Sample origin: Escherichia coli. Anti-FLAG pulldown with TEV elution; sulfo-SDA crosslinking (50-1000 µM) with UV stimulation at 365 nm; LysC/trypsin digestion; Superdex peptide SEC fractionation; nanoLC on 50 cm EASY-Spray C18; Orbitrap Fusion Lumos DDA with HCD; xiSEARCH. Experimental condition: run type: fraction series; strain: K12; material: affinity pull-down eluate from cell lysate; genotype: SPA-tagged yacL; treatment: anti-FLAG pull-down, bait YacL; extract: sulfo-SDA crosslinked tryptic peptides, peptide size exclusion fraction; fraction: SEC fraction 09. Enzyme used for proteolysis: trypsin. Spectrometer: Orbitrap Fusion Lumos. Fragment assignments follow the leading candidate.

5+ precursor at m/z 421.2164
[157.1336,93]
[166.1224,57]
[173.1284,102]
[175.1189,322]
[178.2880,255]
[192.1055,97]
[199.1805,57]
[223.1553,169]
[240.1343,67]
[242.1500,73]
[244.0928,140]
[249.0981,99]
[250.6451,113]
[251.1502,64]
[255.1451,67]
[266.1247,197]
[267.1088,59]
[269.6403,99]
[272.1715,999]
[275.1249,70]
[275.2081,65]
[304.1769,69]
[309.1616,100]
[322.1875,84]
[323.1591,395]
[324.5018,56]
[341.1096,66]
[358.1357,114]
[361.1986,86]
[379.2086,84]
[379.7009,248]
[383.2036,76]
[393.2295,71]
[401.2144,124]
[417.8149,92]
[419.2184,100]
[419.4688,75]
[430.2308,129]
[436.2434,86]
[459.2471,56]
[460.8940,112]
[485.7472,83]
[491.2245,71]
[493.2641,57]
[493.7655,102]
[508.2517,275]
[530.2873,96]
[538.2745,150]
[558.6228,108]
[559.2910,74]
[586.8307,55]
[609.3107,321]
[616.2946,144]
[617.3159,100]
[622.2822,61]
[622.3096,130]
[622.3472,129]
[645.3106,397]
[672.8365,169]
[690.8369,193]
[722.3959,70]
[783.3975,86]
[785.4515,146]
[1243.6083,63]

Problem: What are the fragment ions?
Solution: 175.1189 y_1 | 192.1055 y_3-H2O++ | 223.1553 int(HI-CO) | 242.1500 int(QL) | 244.0928 int(NE) | 249.0981 b_2-NH3 | 251.1502 int(HI) | 255.1451 y_2-NH3 | 266.1247 b_2 | 267.1088 int(EH) | 269.6403 y_4++ | 272.1715 y_2 | 322.1875 int(HIA) | 323.1591 b_5++ | 361.1986 b_3-H2O | 379.2086 b_3 | 379.7009 b_6++ | 383.2036 y_3-H2O | 401.2144 y_3 | 417.8149 parent-NH3^5 | 430.2308 y_7++ | 436.2434 b_7++ | 459.2471 int(HIAH) | 460.8940 b_11+++ | 485.7472 y_8-H2O++ | 491.2245 b_4-NH3 | 493.2641 b_8++ | 508.2517 b_4 | 538.2745 y_4 | 609.3107 y_5 | 616.2946 y_10++ | 617.3159 a_5 | 622.3096 b_10++ | 645.3106 b_5 | 672.8365 y_11++ | 690.8369 b_11++ | 722.3959 y_6 | 1243.6083 b_10

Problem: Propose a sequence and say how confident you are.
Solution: HQLEHILNEEHIAHEPR - very high